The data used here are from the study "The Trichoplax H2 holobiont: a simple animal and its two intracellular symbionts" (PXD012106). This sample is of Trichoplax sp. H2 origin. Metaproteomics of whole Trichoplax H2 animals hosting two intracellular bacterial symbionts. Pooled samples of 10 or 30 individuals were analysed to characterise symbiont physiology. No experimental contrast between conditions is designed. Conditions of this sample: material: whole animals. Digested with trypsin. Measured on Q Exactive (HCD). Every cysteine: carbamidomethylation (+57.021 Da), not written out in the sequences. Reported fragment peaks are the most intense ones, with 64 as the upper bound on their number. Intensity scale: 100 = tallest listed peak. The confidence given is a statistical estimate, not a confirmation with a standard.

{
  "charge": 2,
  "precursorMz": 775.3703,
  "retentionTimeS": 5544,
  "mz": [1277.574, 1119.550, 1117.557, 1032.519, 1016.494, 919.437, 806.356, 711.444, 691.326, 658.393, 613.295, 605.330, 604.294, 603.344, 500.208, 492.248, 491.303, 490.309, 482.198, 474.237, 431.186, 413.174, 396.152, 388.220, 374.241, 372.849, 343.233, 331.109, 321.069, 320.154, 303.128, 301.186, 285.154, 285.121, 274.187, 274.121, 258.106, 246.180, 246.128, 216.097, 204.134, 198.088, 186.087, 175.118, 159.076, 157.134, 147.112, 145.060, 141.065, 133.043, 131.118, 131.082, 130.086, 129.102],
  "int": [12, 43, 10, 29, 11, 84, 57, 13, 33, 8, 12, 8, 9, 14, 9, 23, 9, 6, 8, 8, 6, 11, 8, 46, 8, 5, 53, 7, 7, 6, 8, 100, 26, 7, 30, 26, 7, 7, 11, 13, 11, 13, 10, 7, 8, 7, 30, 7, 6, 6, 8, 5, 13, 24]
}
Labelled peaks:
- y_1+, 147.112
- y_2+, 204.134
- y_3+, 301.186
- y_4+, 388.220
- y_6+, 604.294
- y_7+, 691.326
- y_8+, 806.356
- y_9+, 919.437
- y_10+, 1032.519
- y_11+, 1119.550
- b_2+, 159.076
- b_3+, 216.097
- b_4+, 303.128
- b_5+, 431.186
- y_1-H2O+, 129.102
- y_1-NH3+, 130.086
- b_2-H2O+, 141.065
- b_3-H2O+, 198.088
- b_4-H2O+, 285.121
- b_5-H2O+, 413.174
- b_6-H2O+, 500.208
- b_7-H2O+, 613.295
- a_2+, 131.082
- GS internal, 145.060
Peptide call: GTGSQSILDSSESPGK [99%]
Chemical formula: C62H104N18O28
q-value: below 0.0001
From protein: Dynein axonemal intermediate chain 4 (TRIADDRAFT_29402, B3S4S9)
Protein positions: 323-338
Measured neutral mass: 1548.726 Da
Order not shown by the fragments: G1-T2, S11-E12